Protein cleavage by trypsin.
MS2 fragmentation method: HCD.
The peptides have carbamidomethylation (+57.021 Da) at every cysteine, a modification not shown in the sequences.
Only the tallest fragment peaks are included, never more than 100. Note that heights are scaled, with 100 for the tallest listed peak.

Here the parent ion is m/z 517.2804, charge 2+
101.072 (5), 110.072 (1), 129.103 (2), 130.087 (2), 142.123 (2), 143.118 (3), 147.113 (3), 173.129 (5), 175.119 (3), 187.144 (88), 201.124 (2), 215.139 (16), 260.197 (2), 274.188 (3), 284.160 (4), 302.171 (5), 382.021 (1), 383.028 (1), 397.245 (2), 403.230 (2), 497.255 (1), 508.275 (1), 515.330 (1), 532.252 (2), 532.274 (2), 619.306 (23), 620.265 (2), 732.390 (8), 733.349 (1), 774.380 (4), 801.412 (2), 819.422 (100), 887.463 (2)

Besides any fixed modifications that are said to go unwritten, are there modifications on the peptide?
No modifications to list.

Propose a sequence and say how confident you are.
TISISEEVR
Match probability: 99%

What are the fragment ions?
173.129: internal IS-CO, 175.119: y1, 187.144: a2, 201.124: internal IS, 215.139: b2, 274.188: y2, 284.160: b3-H2O, 302.171: b3, 397.245: b4-H2O, 403.230: y3, 508.275: prec-H2O^2, 532.274: y4, 619.306: y5, 732.390: y6, 801.412: y7-H2O, 819.422: y7

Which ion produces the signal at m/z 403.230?
The peak at m/z 403.230 is the ion y3, which here means the last 3 residues (EVR), charge 1+.

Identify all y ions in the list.
y1, y2, y3, y4, y5, y6 and y7.

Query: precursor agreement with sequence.
The m/z should be 517.2798 in theory, so the error is +1.1 ppm.